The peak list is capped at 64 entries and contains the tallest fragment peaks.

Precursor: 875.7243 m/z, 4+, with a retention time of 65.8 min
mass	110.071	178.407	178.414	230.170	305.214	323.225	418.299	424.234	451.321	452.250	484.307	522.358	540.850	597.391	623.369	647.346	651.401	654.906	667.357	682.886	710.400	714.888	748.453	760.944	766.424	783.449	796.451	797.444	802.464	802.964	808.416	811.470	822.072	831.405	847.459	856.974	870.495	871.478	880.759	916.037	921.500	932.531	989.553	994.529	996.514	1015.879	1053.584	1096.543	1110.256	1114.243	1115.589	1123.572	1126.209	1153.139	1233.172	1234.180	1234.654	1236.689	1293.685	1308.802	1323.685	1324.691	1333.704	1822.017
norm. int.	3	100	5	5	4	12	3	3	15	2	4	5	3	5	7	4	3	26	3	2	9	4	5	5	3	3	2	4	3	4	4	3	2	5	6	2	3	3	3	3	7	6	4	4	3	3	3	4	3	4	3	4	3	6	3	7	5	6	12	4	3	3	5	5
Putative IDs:
* [TMTpro]-K[TMTpro]TEILDPDTLENQATVEFHSGDK[TMTpro] (prob. 99%)
Chemical formula: C135[13C]21H250N32[15N]6O51
Precursor error: +0.5 ppm
Matched intensity: 33%
Bond coverage: 16 of 22
Protein: PHD finger protein 3 (PHF3, Q92576)
Location: 776-798
Protein's organism: Homo sapiens
Precursor neutral mass: 3498.868 Da
Order not shown by the fragments: K1-E3, P7-D8, L10-E11, T15-V16, G21-D22
Identified fragments: 654.906 -> b6++, 451.321 -> y1+, 710.400 -> y4+, 623.369 -> y3+, 847.459 -> y5+, 932.531 -> b11++, 760.944 -> b8++, 597.391 -> b5++, 994.529 -> y6+, 1123.572 -> y7+, 1096.543 -> y17++, 802.964 -> b9-H2O++ isotope, 989.553 -> b12++, 484.307 -> b3++, 305.214 -> cleaved tag, 1308.802 -> b6+, 811.470 -> b9++, 802.464 -> b9-H2O++, 110.071 -> Imm-H, 1324.691 -> y9+ isotope, 540.850 -> b4++, 1053.584 -> b13++, 1323.685 -> y9+, 424.234 -> y5++

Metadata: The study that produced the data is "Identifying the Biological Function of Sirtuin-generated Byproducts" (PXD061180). This one is from Homo sapiens. Conditions of this sample: strain: HCT116; material: cell lysate; extract: soluble fraction after 48-58 °C heat gradient; multiplexed treatments: water control, O-acetyl-ADP-ribose, ADP-ribose, nicotinamide, NAD, AMP (1 mM each). Proteolytic enzyme: trypsin. The fragmentation method was HCD, and the measurements were made on Orbitrap Fusion Lumos.